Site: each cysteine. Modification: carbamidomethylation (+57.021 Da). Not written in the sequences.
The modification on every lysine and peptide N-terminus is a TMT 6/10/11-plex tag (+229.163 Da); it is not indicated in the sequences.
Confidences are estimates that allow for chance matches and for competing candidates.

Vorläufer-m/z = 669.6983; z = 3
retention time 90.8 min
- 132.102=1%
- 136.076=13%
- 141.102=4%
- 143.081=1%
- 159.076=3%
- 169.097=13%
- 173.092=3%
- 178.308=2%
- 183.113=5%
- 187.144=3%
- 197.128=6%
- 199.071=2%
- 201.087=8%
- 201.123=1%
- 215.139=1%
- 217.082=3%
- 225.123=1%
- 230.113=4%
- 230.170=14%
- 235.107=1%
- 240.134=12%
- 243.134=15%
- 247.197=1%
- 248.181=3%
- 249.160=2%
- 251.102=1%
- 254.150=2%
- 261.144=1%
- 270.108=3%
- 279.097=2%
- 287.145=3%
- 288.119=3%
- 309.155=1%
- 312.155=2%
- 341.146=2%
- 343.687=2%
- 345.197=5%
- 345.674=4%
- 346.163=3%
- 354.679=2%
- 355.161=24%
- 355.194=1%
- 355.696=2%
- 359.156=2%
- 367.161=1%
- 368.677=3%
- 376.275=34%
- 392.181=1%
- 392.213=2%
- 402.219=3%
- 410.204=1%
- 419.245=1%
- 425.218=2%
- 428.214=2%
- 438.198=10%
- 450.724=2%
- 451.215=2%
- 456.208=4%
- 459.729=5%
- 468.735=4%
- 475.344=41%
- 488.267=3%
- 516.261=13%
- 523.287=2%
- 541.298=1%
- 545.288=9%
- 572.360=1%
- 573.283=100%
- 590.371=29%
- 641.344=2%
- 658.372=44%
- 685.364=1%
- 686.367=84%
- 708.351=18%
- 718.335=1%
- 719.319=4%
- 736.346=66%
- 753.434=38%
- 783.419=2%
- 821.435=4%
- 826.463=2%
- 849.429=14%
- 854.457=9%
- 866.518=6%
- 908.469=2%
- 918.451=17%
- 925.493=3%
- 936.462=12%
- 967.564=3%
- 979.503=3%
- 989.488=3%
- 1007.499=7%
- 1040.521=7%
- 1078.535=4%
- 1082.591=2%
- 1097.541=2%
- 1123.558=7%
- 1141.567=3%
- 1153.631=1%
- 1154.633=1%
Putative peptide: DGNGIPAADTLYDVK
Reliability: 99%
Other possibilities: n/a
Modified residues: only the fixed ones
Calculated mass: 2006.0726 Da
Source protein: Sucrase-isomaltase, intestinal (Sis, F8VQM5)
Position in protein: 169-183
Precursor neutral mass: 2006.073 Da
Order not fixed by the main ion series: none
Assigned peaks:
- 376.275: y(1)
- 475.344: y(2)
- 590.371: y(3)
- 753.434: y(4)
- 866.518: y(5)
- 967.564: y(6)
- 1082.591: y(7)
- 1153.631: y(8)
- 345.197: b(1)
- 402.219: b(2)
- 516.261: b(3)
- 573.283: b(4)
- 686.367: b(5)
- 783.419: b(6)
- 854.457: b(7)
- 925.493: b(8)
- 1040.521: b(9)
- 1141.567: b(10)
- 572.360: y(3)-H2O
- 908.469: b(8)-NH3
- 1123.558: b(10)-H2O
- 488.267: a(3)
- 545.288: a(4)
- 658.372: a(5)
- 826.463: a(7)
- 141.102: internal-PA-CO
- 143.081: internal-AA
- 169.097: internal-PA
- 187.144: internal-TL-CO
- 197.128: internal-TL-H2O
- 199.071: internal-DT-H2O
- 215.139: internal-TL
- 217.082: internal-DT
- 240.134: internal-PAA
- 251.102: internal-YD-CO
- 270.108: internal-ADT-H2O
- 279.097: internal-YD
- 288.119: internal-ADT
- 355.161: internal-PAAD
- 359.156: internal-AADT
- 392.181: internal-LYD
- 456.208: internal-PAADT
- 136.076: imm Y
- 230.170: tag ion
- 1154.633: y(8)+i

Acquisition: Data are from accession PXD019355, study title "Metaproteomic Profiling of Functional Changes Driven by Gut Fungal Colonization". The sample comes from Mus musculus. Sample details: material: jejunal tissue. Protease for the digest: trypsin. For these measurements the instrument was Orbitrap Fusion Lumos and fragmentation was done by HCD.